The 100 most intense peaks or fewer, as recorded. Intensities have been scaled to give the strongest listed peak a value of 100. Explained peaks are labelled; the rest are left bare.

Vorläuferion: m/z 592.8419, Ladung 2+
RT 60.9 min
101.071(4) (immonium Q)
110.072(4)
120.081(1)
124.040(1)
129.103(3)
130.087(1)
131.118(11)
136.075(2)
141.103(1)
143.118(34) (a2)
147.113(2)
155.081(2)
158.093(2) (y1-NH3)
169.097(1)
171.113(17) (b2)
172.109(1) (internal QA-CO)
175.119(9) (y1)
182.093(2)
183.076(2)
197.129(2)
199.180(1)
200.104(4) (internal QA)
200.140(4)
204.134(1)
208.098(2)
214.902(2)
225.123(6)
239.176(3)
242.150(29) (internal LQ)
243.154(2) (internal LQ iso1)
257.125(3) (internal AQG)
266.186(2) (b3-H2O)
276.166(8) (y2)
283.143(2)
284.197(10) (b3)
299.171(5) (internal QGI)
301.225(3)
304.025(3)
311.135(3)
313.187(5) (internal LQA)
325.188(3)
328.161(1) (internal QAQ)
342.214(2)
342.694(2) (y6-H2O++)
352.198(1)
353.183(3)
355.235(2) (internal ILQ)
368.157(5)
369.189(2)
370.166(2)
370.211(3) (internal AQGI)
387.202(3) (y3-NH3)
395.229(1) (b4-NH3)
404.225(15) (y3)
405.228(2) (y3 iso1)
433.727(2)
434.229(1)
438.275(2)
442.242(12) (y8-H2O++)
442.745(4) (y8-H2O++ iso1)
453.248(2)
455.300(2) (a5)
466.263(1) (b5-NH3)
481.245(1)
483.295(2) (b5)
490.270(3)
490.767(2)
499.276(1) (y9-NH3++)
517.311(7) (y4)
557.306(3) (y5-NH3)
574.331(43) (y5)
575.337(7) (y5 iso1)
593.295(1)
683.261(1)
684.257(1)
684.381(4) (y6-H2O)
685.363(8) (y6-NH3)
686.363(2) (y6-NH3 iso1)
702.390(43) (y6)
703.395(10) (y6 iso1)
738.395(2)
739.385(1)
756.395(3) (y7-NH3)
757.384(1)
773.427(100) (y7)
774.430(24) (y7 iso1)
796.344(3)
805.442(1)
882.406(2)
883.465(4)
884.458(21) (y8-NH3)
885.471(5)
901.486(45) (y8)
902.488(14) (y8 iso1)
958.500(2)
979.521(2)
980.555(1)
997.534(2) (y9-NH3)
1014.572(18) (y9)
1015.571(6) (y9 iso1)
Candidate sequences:
1) GILQAQGIQTR, 99%
PTMs: none
Chemical formula: C50H89N17O16
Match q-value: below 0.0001
Measured neutral mass: 1183.669 Da
Order not shown by the fragments: G1-I2

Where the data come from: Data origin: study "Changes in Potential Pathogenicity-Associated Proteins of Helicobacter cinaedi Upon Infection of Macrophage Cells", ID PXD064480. The biological material was derived from Helicobacter cinaedi CCUG 18818 = ATCC BAA-847. Experimental condition: strain: ATCC BAA-847. Protein cleavage by trypsin. Spectra from Q Exactive HF.